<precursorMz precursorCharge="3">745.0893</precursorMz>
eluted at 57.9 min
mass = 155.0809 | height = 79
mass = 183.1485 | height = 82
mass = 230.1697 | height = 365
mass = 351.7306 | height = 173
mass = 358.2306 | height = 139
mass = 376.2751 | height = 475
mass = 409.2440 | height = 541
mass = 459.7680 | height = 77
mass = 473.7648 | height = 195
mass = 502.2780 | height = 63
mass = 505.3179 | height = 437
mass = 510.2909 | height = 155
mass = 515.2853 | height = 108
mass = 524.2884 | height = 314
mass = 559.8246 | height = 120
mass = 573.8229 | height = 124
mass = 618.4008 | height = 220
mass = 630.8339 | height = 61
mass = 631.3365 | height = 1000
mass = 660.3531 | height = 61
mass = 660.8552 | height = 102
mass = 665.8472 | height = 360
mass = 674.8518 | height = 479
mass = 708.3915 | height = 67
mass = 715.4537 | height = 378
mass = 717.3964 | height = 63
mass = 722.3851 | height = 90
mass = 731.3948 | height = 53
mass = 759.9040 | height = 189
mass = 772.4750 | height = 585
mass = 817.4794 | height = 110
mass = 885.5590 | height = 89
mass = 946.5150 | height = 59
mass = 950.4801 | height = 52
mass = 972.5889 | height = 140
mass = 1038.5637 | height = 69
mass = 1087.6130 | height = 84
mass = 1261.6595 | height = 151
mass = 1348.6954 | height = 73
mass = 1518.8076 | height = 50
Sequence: [+229.1629]-K[+229.1629]DDETVDSLGPLEK[+229.1629] (near certain)
Error: +0.1 ppm
Explained intensity: 88%
Bond coverage: 12 of 13
Precursor neutral mass: 2232.246 Da
Peak labels: 631.3365 is b7++, 772.4750 is y5, 409.2440 is b3++, 674.8518 is b8++, 376.2751 is y1, 505.3179 is y2, 715.4537 is y4, 230.1697 is whole tag, 665.8472 is b8-H2O++, 524.2884 is b5++, 618.4008 is y3, 473.7648 is b4++, 759.9040 is b10++, 351.7306 is b2++, 1261.6595 is b7, 972.5889 is y7, 358.2306 is y4++, 573.8229 is b6++, 817.4794 is b3, 515.2853 is b5-H2O++, 722.3851 is b9-H2O++, 885.5590 is y6, 1087.6130 is y8, 155.0809 is internal GP, 1348.6954 is b8, 946.5150 is b4, 731.3948 is b9++, 1518.8076 is b10

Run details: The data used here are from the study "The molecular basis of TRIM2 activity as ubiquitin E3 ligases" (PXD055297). Organisms in this study: Homo sapiens and Mus musculus. Recorded for this sample: method: TMT isobaric labelling, high pH reversed-phase fractionation, nanoLC-MS/MS DDA; fraction: fraction 10. The proteins underwent trypsin digestion. These are HCD spectra.